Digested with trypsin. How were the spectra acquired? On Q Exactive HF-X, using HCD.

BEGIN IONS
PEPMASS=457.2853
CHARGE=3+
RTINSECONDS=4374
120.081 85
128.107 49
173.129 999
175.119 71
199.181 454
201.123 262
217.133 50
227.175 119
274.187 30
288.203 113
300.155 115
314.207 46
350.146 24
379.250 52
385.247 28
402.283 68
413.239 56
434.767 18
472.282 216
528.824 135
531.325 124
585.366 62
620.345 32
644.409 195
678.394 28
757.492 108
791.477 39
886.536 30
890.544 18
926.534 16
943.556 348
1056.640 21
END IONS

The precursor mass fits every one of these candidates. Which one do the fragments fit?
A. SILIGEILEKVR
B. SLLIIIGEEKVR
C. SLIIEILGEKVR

A: SILIGEILEKVR. b and y ions matched: 15 for A, 11 for B and 11 for C.

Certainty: 0.99
Interpreted peaks:
173.129  a2
175.119  y1
199.181  internal IL-CO
201.123  b2
227.175  internal IL
274.187  y2
300.155  internal IGE
314.207  b3
379.250  y6++
402.283  y3
413.239  internal LIGE
434.767  y7-H2O++
472.282  y8++
528.824  y9++
531.325  y4
585.366  y10++
644.409  y5
757.492  y6
886.536  y7
926.534  y8-NH3
943.556  y8
1056.640  y9